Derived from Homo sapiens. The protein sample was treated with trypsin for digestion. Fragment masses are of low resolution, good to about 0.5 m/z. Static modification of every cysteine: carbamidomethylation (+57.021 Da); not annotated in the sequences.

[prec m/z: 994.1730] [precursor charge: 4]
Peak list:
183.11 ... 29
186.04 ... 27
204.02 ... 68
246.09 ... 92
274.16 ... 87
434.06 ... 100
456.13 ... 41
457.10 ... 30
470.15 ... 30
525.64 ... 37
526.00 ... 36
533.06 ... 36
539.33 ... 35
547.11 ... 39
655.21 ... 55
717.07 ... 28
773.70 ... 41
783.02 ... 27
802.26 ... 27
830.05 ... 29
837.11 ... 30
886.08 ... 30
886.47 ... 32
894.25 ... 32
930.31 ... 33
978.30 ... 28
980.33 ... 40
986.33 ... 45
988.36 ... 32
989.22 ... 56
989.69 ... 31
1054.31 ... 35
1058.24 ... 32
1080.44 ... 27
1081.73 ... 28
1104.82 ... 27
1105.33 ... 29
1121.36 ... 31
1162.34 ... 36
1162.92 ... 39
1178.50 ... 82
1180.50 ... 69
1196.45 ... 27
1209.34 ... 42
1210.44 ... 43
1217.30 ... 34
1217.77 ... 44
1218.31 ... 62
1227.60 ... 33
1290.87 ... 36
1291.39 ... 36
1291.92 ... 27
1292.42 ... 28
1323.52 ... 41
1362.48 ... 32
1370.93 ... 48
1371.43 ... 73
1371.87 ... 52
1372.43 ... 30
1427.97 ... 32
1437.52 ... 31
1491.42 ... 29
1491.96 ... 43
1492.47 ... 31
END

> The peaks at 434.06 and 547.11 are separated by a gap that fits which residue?
Here the gap is 113.05, a match for leucine or isoleucine (L/I) with its residue mass of 113.08.

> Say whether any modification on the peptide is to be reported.
No, nothing to report.

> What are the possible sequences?
1. CLCLPSYVGALCEQDTETCDYGWHKFQGQCYK (0.99)

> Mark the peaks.
470.15 [y3] | 655.21 [y5] | 783.02 [y6] | 930.31 [y7] | 1058.24 [y8] | 1054.31 [y16++] | 1162.34 [y18++] | 1290.87 [y20++] | 1370.93 [y21++] | 1491.42 [y24++] | 1081.73 [y26+++] | 274.16 [b2] | 434.06 [b3] | 547.11 [b4] | 894.25 [b7] | 1121.36 [b10] | 246.09 [a2] | 1104.82 [y17++ or y27-H2O+++]

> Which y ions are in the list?
y3, y5, y6, y7, y8, y16, y18, y20, y21, y24 and y26.

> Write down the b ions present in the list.
b2, b3, b4, b7 and b10.

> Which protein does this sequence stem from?
Versican core protein (VCAN, P13611), residues 3151 to 3182.

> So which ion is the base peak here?
m/z 434.06 is identified as b3, representing the first 3 residues (CLC), charge 1+.